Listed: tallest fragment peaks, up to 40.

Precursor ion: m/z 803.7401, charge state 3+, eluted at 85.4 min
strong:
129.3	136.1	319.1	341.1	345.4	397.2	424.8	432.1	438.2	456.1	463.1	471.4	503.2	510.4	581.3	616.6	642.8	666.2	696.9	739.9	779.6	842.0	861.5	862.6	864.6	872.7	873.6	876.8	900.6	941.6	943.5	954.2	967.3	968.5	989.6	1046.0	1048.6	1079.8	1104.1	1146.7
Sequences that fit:
  (+43.01)-DC(+57.02)LAYWPSGTIIKPQYAVQR | 40%
Peaks accounted for: y7 861.5, y14++ 779.6, y15++ 872.7, y16++ 954.2, y18++ 1046.0, b2 319.1, b3 432.1, b4 503.2, b5 666.2, y8 or y17++ 989.6, imm(Y) 136.1, y7 M+1 862.6

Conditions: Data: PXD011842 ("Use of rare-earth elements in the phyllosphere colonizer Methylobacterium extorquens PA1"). Sample source (organism): Methylorubrum extorquens PA1. Conditions of this sample: strain: PA1; material: bacterial cells. The protease used was trypsin. The fragmentation method was HCD, and the measurements were made on Orbitrap Fusion. The fragment scans are low resolution (about ±0.5 m/z).